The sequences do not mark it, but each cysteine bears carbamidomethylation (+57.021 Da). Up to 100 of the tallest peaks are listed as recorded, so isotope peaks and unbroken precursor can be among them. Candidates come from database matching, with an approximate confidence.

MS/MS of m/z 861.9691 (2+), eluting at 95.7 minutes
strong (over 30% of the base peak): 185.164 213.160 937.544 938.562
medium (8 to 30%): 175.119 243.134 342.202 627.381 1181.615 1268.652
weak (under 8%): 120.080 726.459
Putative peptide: VLELSEDPNVPLLER
Reliability: 99%
Modifications: none | Molecular formula: C76H127N19O26 | Calculated monoisotopic mass: 1721.9200 Da | Bond coverage: 8 of 14 | Residues the ladder does not order: V1-L2, E6-D7, P8-N9, P11-E14
Assigned peaks: 175.119 y1; 185.164 a2; 213.160 b2; 243.134 LE internal; 342.202 b3; 627.381 y5; 726.459 y6; 937.544 y8; 1181.615 y10; 1268.652 y11

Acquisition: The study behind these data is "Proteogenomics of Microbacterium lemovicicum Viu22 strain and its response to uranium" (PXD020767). Sample from Microbacterium sp. LEw-1055. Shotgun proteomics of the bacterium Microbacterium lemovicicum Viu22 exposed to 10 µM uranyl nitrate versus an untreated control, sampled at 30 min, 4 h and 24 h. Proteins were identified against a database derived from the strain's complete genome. Recorded for this sample: strain: Viu22. The digesting enzyme was trypsin. Acquisition instrument: Q Exactive HF.